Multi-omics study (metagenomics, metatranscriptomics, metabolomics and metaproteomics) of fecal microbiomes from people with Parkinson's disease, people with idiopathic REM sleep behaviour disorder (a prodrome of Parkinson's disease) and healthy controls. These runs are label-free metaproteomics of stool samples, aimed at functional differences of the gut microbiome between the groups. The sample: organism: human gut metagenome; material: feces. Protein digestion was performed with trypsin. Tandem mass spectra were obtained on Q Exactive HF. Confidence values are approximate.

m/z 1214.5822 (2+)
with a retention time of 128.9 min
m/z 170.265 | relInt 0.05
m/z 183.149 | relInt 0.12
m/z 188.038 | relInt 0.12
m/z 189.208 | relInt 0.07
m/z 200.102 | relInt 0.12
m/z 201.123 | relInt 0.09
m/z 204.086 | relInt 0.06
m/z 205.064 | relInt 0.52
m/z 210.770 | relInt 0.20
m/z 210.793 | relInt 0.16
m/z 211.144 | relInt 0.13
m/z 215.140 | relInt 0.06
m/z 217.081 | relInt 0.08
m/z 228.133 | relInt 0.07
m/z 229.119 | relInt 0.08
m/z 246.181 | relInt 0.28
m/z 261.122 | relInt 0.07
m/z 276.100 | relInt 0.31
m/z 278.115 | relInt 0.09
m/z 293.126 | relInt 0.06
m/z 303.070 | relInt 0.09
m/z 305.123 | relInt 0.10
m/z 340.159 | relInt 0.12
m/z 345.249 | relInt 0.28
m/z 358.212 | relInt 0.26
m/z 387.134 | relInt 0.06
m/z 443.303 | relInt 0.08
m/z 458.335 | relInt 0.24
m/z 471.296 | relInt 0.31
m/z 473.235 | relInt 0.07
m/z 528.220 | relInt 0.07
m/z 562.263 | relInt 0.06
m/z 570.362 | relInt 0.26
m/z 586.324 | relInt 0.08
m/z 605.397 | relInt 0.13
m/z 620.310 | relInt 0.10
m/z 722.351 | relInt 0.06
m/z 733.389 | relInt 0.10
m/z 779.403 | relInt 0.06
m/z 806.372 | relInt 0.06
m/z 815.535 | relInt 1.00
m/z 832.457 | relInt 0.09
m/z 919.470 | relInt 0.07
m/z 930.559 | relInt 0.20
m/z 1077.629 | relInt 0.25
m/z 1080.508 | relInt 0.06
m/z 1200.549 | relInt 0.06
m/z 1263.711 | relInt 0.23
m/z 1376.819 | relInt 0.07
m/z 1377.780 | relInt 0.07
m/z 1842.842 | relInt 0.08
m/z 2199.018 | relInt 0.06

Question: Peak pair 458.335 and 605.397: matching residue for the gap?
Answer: The gap equals 147.062 and corresponds to phenylalanine (F), which has a residue mass of 147.068.

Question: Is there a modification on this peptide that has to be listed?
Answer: Yes, modified as follows: oxidation on M2.

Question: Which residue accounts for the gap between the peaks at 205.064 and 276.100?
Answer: The gap is 71.036, which matches alanine (A), residue mass 71.037.

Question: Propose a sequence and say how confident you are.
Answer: GM(ox)AQGMDTEDLWFDPLFLVVK 99%

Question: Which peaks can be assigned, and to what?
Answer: 246.181 y2, 345.249 y3, 458.335 y4, 605.397 y5, 815.535 y7, 930.559 y8, 1077.629 y9, 1263.711 y10, 205.064 b2, 276.100 b3, 340.159 b4-CH4SO, 387.134 b4-NH3, 528.220 b6-CH4SO, 183.149 int. PL-CO, 200.102 int. AQ, 201.123 int. DL-CO, 211.144 int. PL, 217.081 int. DT, 229.119 int. DL, 358.212 int. PLF, 471.296 int. PLFL, 473.235 int. FDPL, 562.263 int. DLWF, 570.362 int. PLFLV

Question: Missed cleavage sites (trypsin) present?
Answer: None.

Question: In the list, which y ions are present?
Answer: y2, y3, y4, y5, y7, y8, y9 and y10.

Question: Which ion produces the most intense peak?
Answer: You are looking at y7 at m/z 815.535, which corresponds to the last 7 residues (PLFLVVK), charge 1+.

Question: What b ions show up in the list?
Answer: b2 and b3.